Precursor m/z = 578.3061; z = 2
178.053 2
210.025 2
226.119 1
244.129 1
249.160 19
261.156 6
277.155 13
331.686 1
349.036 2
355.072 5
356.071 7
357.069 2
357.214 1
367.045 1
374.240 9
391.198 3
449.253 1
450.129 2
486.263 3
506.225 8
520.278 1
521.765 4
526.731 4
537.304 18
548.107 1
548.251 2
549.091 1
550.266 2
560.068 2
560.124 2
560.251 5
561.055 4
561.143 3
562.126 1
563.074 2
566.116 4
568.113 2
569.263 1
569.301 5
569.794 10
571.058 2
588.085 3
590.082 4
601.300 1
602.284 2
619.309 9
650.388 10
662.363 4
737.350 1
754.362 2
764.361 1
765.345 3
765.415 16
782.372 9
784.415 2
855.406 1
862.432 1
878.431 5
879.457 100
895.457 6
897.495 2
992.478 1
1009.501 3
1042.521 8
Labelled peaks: 261.156 -> y2 +NK | 374.240 -> y3 +I | 537.304 -> y4 +Y | 650.388 -> y5 +L | 765.415 -> y6 +D | 879.457 -> y7 +N | 1042.521 -> y8 +Y | 521.765 -> y8++ | 277.155 -> b2 +LY | 391.198 -> b3 +N | 506.225 -> b4 +D | 619.309 -> b5 +L | 782.372 -> b6 +Y | 895.457 -> b7 +I | 1009.501 -> b8 +N | 244.129 -> y2-NH3 | 357.214 -> y3-NH3 | 520.278 -> y4-NH3 | 862.432 -> y7-NH3 | 601.300 -> b5-H2O | 602.284 -> b5-NH3 | 764.361 -> b6-H2O | 765.345 -> b6-NH3 | 878.431 -> b7-NH3 | 992.478 -> b8-NH3 | 249.160 -> a2 | 569.301 -> parent-H2O++ | 569.794 -> parent-NH3++
Interpretation: LYNDLYINK (very strong)
Modified residues: none
Theoretical neutral mass: 1154.5972 Da
Precursor mass error: +0.4 ppm
Protein: Probable uridylyltransferase SAV2171 (SAV2171, Q99S95)
Order not fixed by the main ion series: none

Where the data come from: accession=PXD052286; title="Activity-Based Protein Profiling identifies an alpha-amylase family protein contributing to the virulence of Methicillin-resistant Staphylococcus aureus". The sample is from Staphylococcus aureus. Recorded for this sample: strain: USA300 JE2; material: cells; medium: tryptic soy agar with 100 mM MgCl2; time: 24 h growth; extract: streptavidin enrichment of probe-labelled proteins. Digestion: trypsin. Tandem mass spectra were obtained on LTQ Orbitrap by means of CID fragmentation.